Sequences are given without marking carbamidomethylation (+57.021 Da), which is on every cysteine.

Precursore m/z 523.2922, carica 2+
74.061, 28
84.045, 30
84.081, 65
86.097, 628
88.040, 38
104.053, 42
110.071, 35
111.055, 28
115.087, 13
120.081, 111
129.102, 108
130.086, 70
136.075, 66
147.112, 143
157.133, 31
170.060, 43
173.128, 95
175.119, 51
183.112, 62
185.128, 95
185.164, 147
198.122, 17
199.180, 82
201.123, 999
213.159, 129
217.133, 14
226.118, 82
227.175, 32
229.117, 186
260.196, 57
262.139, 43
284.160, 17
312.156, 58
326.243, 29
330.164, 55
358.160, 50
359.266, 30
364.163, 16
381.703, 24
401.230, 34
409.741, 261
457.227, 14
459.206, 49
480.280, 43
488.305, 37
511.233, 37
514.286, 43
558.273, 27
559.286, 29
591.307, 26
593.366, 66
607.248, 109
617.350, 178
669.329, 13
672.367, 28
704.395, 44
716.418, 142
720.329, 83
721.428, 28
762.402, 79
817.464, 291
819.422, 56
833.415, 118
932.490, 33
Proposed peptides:
- DLTVEEVLK (99%)
Cleavages seen: 7 of 8
Order not fixed by the main ion series: D1-L2
Fragment matches:
| m/z | ion |
|---|---|
| 74.061 | immonium T |
| 84.045 | immonium E-H2O |
| 84.081 | immonium K-NH3 |
| 86.097 | immonium L/I |
| 88.040 | a1 |
| 129.102 | y1-H2O |
| 130.086 | y1-NH3 |
| 147.112 | y1 |
| 185.164 | int(VL-CO) |
| 201.123 | a2 |
| 213.159 | int(VL) |
| 229.117 | b2 |
| 260.196 | y2 |
| 312.156 | b3-H2O |
| 330.164 | b3 |
| 358.160 | int(VEE) |
| 359.266 | y3 |
| 457.227 | int(VEEV) |
| 459.206 | int(TVEE) |
| 488.305 | y4 |
| 514.286 | p-H2O²⁺ |
| 558.273 | b5 |
| 617.350 | y5 |
| 716.418 | y6 |
| 817.464 | y7 |

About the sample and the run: Organism of origin: Nezara viridula. Experimental condition: material: salivary glands; sex and stage: mature female; extract: soluble protein extract, trypsin digest. The protein sample was treated with trypsin for digestion. Data acquired on Q Exactive Plus.